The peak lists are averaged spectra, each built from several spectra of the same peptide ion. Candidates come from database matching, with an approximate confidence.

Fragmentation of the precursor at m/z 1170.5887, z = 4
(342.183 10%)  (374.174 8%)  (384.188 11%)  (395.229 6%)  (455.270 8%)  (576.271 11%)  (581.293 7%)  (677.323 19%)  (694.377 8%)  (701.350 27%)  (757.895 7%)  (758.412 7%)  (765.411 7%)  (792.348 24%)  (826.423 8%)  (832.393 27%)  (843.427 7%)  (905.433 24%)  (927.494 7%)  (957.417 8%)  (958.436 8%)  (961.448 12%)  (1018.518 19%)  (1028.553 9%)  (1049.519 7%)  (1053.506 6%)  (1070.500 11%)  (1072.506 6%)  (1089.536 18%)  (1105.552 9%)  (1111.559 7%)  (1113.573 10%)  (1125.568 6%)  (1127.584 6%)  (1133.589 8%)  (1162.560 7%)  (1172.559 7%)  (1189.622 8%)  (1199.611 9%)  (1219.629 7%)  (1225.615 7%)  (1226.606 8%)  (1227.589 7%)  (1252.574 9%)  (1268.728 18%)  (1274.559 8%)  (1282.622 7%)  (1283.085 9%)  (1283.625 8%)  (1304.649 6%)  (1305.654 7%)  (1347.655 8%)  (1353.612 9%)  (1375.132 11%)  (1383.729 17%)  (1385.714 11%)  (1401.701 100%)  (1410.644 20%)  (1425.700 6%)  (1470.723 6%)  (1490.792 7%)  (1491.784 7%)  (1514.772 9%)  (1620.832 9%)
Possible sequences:
  LEVDNADEALKPGMNAWLQLNTASEPMLLIPSQALIDTGSEQR | 0.55
  LEVDNAN(deam)EALKPGMNAWLQLNTASEPMLLIPSQALIDTGSEQR | 0.15
  LEVDN(deam)ANEALKPGMNAWLQLNTASEPMLLIPSQALIDTGSEQR | 0.15
Labelled peaks, assuming the first:
(342.183 10%)(int PML)  (374.174 8%)(unknown)  (384.188 11%)(int PSQA)  (395.229 6%)(unknown)  (455.270 8%)(int PMLL)  (576.271 11%)(y5)  (581.293 7%)(unknown)  (677.323 19%)(y6)  (694.377 8%)(unknown)  (701.350 27%)(y13(2+))  (757.895 7%)(y14(2+))  (758.412 7%)(unknown)  (765.411 7%)(unknown)  (792.348 24%)(y7)  (826.423 8%)(unknown)  (832.393 27%)(unknown)  (843.427 7%)(unknown)  (905.433 24%)(y8)  (927.494 7%)(y17-H2O(2+))  (957.417 8%)(b9)  (958.436 8%)(b9 M+1)  (961.448 12%)(unknown)  (1018.518 19%)(y9)  (1028.553 9%)(unknown)  (1049.519 7%)(unknown)  (1053.506 6%)(unknown)  (1070.500 11%)(b10)  (1072.506 6%)(unknown)  (1089.536 18%)(unknown)  (1105.552 9%)(unknown)  (1111.559 7%)(unknown)  (1113.573 10%)(unknown)  (1125.568 6%)(unknown)  (1127.584 6%)(unknown)  (1133.589 8%)(unknown)  (1162.560 7%)(unknown)  (1172.559 7%)(unknown)  (1189.622 8%)(unknown)  (1199.611 9%)(y11-H2O)  (1219.629 7%)(unknown)  (1225.615 7%)(unknown)  (1226.606 8%)(unknown)  (1227.589 7%)(unknown)  (1252.574 9%)(unknown)  (1268.728 18%)(unknown)  (1274.559 8%)(unknown)  (1282.622 7%)(b24-H2O(2+))  (1283.085 9%)(unknown)  (1283.625 8%)(unknown)  (1304.649 6%)(y12)  (1305.654 7%)(y12 M+1)  (1347.655 8%)(b25-NH3(2+))  (1353.612 9%)(unknown)  (1375.132 11%)(unknown)  (1383.729 17%)(unknown)  (1385.714 11%)(unknown)  (1401.701 100%)(y13)  (1410.644 20%)(unknown)  (1425.700 6%)(unknown)  (1470.723 6%)(unknown)  (1490.792 7%)(unknown)  (1491.784 7%)(unknown)  (1514.772 9%)(y14)  (1620.832 9%)(unknown)

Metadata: This sample is of Escherichia coli origin. Spectra were acquired by HCD fragmentation.